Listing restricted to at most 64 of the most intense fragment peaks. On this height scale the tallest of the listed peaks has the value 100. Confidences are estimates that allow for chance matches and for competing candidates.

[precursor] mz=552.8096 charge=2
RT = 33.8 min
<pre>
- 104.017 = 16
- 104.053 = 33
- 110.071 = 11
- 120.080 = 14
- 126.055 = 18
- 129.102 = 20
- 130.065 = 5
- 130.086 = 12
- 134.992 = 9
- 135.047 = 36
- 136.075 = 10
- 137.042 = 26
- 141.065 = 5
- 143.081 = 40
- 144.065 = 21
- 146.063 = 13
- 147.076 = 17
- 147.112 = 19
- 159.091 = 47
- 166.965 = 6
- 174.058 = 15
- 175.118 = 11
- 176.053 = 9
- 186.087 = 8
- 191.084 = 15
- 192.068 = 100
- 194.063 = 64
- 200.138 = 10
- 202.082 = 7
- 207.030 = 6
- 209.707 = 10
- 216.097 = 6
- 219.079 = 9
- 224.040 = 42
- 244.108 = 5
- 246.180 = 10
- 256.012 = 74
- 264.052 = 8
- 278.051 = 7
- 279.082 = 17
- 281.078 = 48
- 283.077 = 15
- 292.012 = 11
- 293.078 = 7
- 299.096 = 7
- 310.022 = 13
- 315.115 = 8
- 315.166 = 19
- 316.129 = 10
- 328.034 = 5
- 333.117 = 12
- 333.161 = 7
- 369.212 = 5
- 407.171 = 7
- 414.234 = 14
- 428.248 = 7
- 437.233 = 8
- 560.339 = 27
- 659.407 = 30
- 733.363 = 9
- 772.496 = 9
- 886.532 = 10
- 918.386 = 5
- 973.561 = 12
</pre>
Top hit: MSNLVTNVVK
How sure: confident, 99%
Mods: none | Calculated monoisotopic mass: 1103.6009 Da | Share of listed intensity explained: 19% | Order not fixed by the main ion series: T6-V8
Identified fragments: 104.053 Imm-M | 129.102 y1-H2O | 130.086 y1-NH3 | 147.112 y1 | 191.084 a2 | 219.079 b2 | 246.180 y2 | 315.115 b3-H2O | 560.339 y5 | 659.407 y6 | 772.496 y7 | 886.532 y8 | 973.561 y9

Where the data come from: Proteolytic enzyme: trypsin. Analysis was carried out on Q Exactive HF.